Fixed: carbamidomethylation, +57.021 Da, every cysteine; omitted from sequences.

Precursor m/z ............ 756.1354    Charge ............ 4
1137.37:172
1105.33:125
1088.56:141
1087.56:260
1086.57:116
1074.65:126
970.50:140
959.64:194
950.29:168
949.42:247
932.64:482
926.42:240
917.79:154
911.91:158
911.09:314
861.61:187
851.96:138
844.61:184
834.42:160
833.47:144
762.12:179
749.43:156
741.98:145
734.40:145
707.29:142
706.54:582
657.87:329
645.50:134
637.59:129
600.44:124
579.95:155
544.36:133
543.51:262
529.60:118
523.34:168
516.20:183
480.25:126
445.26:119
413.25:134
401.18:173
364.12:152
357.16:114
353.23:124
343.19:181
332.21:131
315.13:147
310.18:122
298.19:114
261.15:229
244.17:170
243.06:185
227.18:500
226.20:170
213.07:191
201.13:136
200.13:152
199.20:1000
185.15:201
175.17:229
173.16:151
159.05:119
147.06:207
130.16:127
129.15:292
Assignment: ILAEANHPLVIQ[Deamidated]AETM[Oxidation]DAGADKAAELANK
Est. probability: 0.80
Alternative assignments: something else (0.20)
Precursor neutral mass: 3020.512 Da
Marked peaks:
129.15	y1-H2O+
147.06	y1+
199.20	a2+
227.18	b2+
243.06	y2-H2O+
261.15	y2+
298.19	b3+
315.13	y3-NH3+
332.21	y3+
445.26	y4+
579.95	y12++
645.50	y6+
749.43	b7+
844.61	y8+
861.61	y17++
932.64	b17++ or y27+++
970.50	y28+++
1087.56	y11+
1137.37	y22++

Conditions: The specimen is from Mycolicibacterium smegmatis. Recorded for this sample: material: whole cells; medium: Middlebrook 7H9; time: mid-exponential phase (OD600 0.8); genotype: nagA deletion mutant. Proteins were cut into peptides with trypsin. The measurements were made on Orbitrap Fusion. The fragment scans are low resolution (about ±0.5 m/z).